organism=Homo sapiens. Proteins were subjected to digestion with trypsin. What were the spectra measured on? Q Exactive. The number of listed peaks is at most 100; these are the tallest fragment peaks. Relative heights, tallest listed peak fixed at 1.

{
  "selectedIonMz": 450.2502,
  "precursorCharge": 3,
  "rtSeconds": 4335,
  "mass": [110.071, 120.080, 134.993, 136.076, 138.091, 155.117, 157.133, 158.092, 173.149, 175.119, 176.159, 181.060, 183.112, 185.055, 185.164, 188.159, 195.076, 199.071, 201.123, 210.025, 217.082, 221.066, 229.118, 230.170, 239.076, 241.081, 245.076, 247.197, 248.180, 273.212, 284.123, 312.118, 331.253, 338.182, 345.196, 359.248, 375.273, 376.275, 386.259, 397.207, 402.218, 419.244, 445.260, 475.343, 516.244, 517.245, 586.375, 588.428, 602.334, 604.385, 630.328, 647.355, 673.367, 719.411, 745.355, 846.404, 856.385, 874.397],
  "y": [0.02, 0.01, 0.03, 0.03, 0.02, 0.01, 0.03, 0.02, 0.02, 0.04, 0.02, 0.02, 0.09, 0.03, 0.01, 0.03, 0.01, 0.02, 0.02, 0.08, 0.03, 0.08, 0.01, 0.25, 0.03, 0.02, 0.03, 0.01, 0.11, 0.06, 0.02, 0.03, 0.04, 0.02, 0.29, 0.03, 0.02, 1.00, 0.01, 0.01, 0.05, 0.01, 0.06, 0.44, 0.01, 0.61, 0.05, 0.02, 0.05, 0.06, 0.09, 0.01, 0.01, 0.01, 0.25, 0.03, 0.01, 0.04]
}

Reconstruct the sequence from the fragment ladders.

Taking the precursor at m/z 450.2502 with its charge of 3+, we get a neutral mass of 1347.729 Da.

Stepping through the y ions from the C-terminus, beginning from water plus a proton (19.018):
y1 376.275: +357.257 = K(+229.16)
y2 475.343: +99.068 = V
y3 604.385: +129.042 = E
y4 719.411: +115.026 = D
End of the y ladder to MH+: 629.33 = an unassigned stretch

In the b series, reading runs from the N-terminus and begins at a proton (1.007):
b1 345.196: +344.189 = a gap consistent with D, after taking off the terminal +229.16
b2 402.218: +57.022 = G
b3 517.245: +115.027 = D
b4 630.328: +113.083 = L/I
b5 745.355: +115.027 = D
b6 874.397: +129.042 = E
Subtract the last b ion from the whole peptide (MH+, less water): 456.33 = a mass that would fit K(+229.16) + V

Combined: <344.189>GDLDEVK[+229.1629]. These steps give only the mass of each gap. Read L as L or I.

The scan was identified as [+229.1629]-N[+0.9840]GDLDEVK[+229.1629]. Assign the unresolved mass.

- [+229.1629]-N[+0.9840]: calculated 344.190, observed 344.189
Its calculated mass is 1347.729 Da, and the precursor gives 1347.729.

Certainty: 99%
Peak annotations: 376.275 is y1 | 475.343 is y2 | 604.385 is y3 | 719.411 is y4 | 345.196 is b1 | 402.218 is b2 | 517.245 is b3 | 630.328 is b4 | 745.355 is b5 | 874.397 is b6 | 359.248 is y1-NH3 | 586.375 is y3-H2O | 856.385 is b6-H2O | 602.334 is a4 | 846.404 is a6 | 201.123 is int(DL-CO) | 217.082 is int(DE-CO) | 229.118 is int(DL) | 245.076 is int(DE) | 230.170 is whole tag